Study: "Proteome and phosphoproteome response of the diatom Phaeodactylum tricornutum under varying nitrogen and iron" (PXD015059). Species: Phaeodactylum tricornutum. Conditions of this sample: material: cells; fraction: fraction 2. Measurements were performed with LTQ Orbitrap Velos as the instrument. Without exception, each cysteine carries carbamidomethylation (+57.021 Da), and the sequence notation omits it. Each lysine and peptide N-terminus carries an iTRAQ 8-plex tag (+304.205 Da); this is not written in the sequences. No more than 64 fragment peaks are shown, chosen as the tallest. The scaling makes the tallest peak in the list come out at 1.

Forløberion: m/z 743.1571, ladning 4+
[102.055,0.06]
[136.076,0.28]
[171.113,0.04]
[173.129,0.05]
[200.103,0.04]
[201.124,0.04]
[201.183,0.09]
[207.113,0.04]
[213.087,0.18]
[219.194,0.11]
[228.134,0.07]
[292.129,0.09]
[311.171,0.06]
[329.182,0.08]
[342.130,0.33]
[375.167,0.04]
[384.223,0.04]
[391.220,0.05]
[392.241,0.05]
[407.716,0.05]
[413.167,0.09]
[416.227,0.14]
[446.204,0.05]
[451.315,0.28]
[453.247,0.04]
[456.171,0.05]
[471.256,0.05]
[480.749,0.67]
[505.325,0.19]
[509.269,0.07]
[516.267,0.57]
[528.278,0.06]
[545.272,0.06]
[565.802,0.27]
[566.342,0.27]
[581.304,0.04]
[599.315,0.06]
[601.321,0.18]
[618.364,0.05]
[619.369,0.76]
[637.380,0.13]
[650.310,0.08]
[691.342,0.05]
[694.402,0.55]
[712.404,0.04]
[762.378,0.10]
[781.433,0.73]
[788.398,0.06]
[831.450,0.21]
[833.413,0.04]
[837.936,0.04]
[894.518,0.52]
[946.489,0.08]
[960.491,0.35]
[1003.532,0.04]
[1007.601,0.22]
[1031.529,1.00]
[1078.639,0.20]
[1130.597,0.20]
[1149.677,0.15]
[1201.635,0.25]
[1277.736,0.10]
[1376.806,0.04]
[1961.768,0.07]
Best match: SINPDEAVAYGATVQAAILSGADK
Estimated confidence: 99%
Molecular formula: C116[13C]14H213N33[15N]2O43
Error: +0.9 ppm
Matched intensity: 71%
Observed mass: 2968.599 Da
Marked peaks:
[102.055,0.06] <Imm-E>
[136.076,0.28] <Imm-Y>
[171.113,0.04] <internal AV>
[173.129,0.05] <internal TV-CO>
[200.103,0.04] <internal QA>
[201.124,0.04] <internal TV>
[201.183,0.09] <?>
[207.113,0.04] <?>
[213.087,0.18] <internal PD>
[219.194,0.11] <?>
[228.134,0.07] <internal IN>
[292.129,0.09] <internal AYG>
[311.171,0.06] <internal TVQ-H2O>
[329.182,0.08] <internal TVQ>
[342.130,0.33] <internal PDE>
[375.167,0.04] <?>
[384.223,0.04] <internal QAAI>
[391.220,0.05] <y5++>
[392.241,0.05] <b1>
[407.716,0.05] <?>
[413.167,0.09] <internal PDEA>
[416.227,0.14] <?>
[446.204,0.05] <?>
[451.315,0.28] <y1>
[453.247,0.04] <?>
[456.171,0.05] <internal NPDE>
[471.256,0.05] <?>
[480.749,0.67] <?>
[505.325,0.19] <b2>
[509.269,0.07] <?>
[516.267,0.57] <?>
[528.278,0.06] <?>
[545.272,0.06] <?>
[565.802,0.27] <?>
[566.342,0.27] <y2>
[581.304,0.04] <?>
[599.315,0.06] <?>
[601.321,0.18] <?>
[618.364,0.05] <?>
[619.369,0.76] <b3>
[637.380,0.13] <y3>
[650.310,0.08] <?>
[691.342,0.05] <?>
[694.402,0.55] <y4>
[712.404,0.04] <?>
[762.378,0.10] <?>
[781.433,0.73] <y5>
[788.398,0.06] <?>
[831.450,0.21] <b5>
[833.413,0.04] <?>
[837.936,0.04] <?>
[894.518,0.52] <y6>
[946.489,0.08] <?>
[960.491,0.35] <b6>
[1003.532,0.04] <a7>
[1007.601,0.22] <y7>
[1031.529,1.00] <b7>
[1078.639,0.20] <y8>
[1130.597,0.20] <b8>
[1149.677,0.15] <y9>
[1201.635,0.25] <b9>
[1277.736,0.10] <y10>
[1376.806,0.04] <y11>
[1961.768,0.07] <?>